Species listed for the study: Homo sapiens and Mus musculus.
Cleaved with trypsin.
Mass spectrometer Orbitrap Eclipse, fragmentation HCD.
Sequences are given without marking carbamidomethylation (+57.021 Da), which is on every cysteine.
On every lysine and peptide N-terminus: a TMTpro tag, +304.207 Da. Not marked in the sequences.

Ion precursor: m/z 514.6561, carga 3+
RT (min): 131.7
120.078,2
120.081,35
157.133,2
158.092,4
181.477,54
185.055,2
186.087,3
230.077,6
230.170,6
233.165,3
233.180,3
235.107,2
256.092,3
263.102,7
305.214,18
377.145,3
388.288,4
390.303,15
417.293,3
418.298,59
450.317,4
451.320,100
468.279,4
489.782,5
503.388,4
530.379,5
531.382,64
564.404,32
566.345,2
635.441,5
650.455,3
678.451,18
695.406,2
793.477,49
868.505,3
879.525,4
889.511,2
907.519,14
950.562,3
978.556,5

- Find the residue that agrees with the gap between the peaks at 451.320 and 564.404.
  The gap amounts to 113.084; the matching residue is leucine or isoleucine (L/I) at residue mass 113.084.

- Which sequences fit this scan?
  ILFDNAIK
Match confidence: 99%
Alternatives: nothing close

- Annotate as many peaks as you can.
  imm. F: 120.081
NA-CO internal: 158.092
NA internal: 186.087
DN internal: 230.077
FD-CO internal: 235.107
FD internal: 263.102
tag ion: 305.214
FDN internal: 377.145
a1: 390.303
b1: 418.298
y1: 451.320
a2: 503.388
b2: 531.382
y2: 564.404
y3: 635.441
a3: 650.455
b3: 678.451
b4: 793.477
a5: 879.525
b5-H2O: 889.511
b5: 907.519
a6: 950.562
b6: 978.556

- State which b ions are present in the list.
  b1, b2, b3, b4, b5 and b6.

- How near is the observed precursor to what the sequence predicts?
  theoretical_mz=514.6564; error=-0.6 ppm.

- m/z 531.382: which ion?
  The ion b2 gives the peak at m/z 531.382; it corresponds to the first 2 residues (IL), charge 1+.